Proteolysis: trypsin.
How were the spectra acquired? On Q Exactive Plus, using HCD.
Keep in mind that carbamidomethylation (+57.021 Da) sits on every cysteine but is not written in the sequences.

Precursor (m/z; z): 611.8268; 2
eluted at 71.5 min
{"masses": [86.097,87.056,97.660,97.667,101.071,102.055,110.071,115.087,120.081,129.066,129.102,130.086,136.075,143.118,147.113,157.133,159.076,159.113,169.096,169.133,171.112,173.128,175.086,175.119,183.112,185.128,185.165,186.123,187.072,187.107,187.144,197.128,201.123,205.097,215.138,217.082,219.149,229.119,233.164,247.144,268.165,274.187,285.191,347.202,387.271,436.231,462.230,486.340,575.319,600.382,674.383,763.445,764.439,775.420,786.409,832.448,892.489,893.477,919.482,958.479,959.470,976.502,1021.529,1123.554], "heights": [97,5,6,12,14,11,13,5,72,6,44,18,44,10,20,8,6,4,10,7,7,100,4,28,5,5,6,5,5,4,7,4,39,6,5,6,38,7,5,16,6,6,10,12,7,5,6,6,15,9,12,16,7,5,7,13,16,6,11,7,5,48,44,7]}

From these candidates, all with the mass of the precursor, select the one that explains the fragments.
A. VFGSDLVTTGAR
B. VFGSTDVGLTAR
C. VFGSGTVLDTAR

Selected: C, VFGSGTVLDTAR.

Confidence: firm, 99%
Ions assigned:
y1 175.119
y3 347.202
y4 462.230
y5 575.319
y6 674.383
y7 775.420
y8 832.448
y9 919.482
y10 976.502
y11 1123.554
b2 247.144
y10-H2O 958.479
b10-H2O 959.470
a2 219.149
Imm-L/I 86.097
Imm-F 120.081